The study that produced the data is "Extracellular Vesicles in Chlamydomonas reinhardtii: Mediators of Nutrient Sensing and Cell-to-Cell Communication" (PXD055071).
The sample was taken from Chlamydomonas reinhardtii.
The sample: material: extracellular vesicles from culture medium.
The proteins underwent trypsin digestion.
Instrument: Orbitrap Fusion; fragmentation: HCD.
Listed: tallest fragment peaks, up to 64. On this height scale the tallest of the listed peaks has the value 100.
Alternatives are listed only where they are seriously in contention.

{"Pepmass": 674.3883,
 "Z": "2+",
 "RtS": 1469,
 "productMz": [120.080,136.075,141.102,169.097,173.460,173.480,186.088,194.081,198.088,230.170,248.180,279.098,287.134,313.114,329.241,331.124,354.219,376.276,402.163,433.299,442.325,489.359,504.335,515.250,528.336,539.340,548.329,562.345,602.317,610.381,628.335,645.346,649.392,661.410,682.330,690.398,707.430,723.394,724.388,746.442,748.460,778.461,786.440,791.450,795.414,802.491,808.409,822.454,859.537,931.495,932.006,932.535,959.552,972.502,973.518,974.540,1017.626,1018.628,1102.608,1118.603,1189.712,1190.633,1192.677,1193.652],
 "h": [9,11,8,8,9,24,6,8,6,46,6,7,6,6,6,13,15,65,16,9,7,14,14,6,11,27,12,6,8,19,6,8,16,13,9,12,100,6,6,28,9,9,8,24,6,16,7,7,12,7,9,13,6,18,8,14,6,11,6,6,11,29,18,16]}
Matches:
1. (+229.16)-GWEALADK(+229.16) [more likely than not]
Precursor neutral mass: 1346.762 Da
Interpreted peaks: 376.276: y1; 562.345: y3; 602.317: b3; 786.440: b5; 972.502: b7; 230.170: cleaved tag